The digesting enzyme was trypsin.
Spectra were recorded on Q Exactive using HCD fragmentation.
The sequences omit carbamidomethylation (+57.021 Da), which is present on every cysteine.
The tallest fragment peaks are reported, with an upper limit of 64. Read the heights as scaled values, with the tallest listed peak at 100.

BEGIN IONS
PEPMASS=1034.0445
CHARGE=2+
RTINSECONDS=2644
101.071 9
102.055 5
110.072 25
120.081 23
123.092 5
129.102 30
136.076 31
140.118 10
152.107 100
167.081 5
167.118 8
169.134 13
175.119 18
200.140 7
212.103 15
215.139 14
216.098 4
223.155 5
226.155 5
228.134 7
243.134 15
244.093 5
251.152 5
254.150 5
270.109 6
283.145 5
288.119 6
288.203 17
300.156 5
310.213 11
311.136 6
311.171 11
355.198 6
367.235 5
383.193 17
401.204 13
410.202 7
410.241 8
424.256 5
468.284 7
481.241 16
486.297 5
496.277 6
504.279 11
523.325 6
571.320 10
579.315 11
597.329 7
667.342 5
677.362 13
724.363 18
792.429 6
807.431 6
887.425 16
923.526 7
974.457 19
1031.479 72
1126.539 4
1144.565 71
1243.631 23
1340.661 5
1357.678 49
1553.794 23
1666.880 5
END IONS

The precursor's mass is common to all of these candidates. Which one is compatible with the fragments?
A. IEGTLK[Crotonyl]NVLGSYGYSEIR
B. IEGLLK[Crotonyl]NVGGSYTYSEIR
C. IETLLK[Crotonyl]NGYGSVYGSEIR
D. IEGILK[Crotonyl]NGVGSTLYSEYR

Choice A, IEGTLK[Crotonyl]NVLGSYGYSEIR. Matching the b and y ions to the spectrum gives 17 for A, 6 for B, 6 for C and 3 for D.

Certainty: 99%
Annotation: 175.119 [y1 +R] | 288.203 [y2 +I] | 504.279 [y4 +SE] | 667.342 [y5 +Y] | 724.363 [y6 +G] | 887.425 [y7 +Y] | 974.457 [y8 +S] | 1031.479 [y9 +G] | 1144.565 [y10 +L] | 1243.631 [y11 +V] | 1357.678 [y12 +N] | 1553.794 [y13 +K[Crotonyl]] | 1666.880 [y14 +L] | 243.134 [b2 +IE] | 300.156 [b3 +G] | 401.204 [b4 +T] | 923.526 [b8] | 1340.661 [y12-NH3] | 383.193 [b4-H2O] | 496.277 [b5-H2O] | 807.431 [b7-NH3] | 215.139 [a2] | 270.109 [internal-EGT-H2O] | 288.119 [internal-EGT] | 310.213 [internal-LK[Crotonyl]] | 311.171 [internal-K[Crotonyl]N] | 410.241 [internal-K[Crotonyl]NV] | 424.256 [internal-LK[Crotonyl]N] | 468.284 [internal-GTLK[Crotonyl]] | 523.325 [internal-LK[Crotonyl]NV] | 102.055 [Imm-E] | 136.076 [Imm-Y]